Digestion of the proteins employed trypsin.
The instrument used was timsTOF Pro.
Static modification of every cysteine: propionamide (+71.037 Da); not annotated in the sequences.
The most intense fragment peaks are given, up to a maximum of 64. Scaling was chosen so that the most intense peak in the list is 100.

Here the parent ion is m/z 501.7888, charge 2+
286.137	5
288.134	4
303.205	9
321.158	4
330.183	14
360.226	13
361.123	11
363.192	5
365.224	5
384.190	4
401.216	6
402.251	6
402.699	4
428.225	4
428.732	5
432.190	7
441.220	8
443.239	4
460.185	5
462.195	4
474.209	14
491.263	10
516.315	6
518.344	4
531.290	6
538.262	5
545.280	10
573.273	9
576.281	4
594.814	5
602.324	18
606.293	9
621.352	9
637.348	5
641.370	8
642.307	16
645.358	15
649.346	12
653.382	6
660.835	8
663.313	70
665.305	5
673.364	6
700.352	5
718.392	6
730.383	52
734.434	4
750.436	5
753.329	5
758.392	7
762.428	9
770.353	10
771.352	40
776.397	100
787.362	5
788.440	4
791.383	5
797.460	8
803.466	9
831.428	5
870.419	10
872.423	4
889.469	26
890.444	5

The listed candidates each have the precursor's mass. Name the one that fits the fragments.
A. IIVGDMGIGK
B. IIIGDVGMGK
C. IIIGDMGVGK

Answer: C

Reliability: confident, 99%
Labelled peaks: 776.397 [y8], 663.313 [y7], 889.469 [y9], 360.226 [y4], 491.263 [y5], 606.293 [y6], 303.205 [y3], 758.392 [y8-H2O], 286.137 [int IGD]